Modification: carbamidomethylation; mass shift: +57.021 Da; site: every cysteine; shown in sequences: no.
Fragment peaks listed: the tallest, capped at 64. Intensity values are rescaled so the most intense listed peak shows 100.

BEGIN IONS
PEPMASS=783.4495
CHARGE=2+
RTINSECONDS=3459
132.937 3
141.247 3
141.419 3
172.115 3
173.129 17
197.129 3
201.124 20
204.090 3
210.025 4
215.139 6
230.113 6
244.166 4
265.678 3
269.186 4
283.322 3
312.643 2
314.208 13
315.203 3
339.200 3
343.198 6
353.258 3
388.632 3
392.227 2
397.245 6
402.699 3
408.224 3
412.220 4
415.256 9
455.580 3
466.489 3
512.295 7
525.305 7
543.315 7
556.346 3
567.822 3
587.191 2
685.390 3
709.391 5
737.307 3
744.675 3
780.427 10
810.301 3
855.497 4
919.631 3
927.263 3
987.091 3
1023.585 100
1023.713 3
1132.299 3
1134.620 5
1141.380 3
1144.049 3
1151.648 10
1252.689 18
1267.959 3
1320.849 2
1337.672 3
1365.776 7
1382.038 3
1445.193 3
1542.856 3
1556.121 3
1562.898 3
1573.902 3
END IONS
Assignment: TVITQPAAVEQIAPK
Probability correct: 99%
Other possibilities: nothing close
Mods: none
Formula: C70H120N18O22
Precursor mass error: +1.3 ppm
Intensity explained: 68%
Backbone bonds with an ion: 9 of 14
Protein match: Zinc-ribbon domain-containing protein (cbdbA914, A0A916KMH0)
Residues: 35-49
Protein's organism: Dehalococcoides mccartyi
Stretches of unproven order: T1-V2, P6-A7, A8-V9, Q11-I12, P14-K15
Peaks accounted for: 1023.585 is y10, 201.124 is b2, 1252.689 is y12, 173.129 is a2, 314.208 is b3, 1151.648 is y11, 415.256 is b4, 512.295 is y10++, 543.315 is b5, 525.305 is b5-H2O, 1365.776 is y13, 397.245 is b4-H2O, 230.113 is TQ internal, 215.139 is IT internal, 343.198 is ITQ internal, 1134.620 is y11-NH3, 855.497 is y8, 244.166 is y2, 315.203 is y3, 685.390 is y6, 556.346 is y5, 197.129 is IT-H2O internal

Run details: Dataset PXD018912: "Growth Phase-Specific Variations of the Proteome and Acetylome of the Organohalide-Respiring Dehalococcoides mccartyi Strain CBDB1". Taxon: Dehalococcoides mccartyi CBDB1. Sample conditions: strain: CBDB1; material: cells; medium: carbonate-buffered synthetic medium with acetate, hydrogen and 1,2,3-trichlorobenzene. The digestion used trypsin.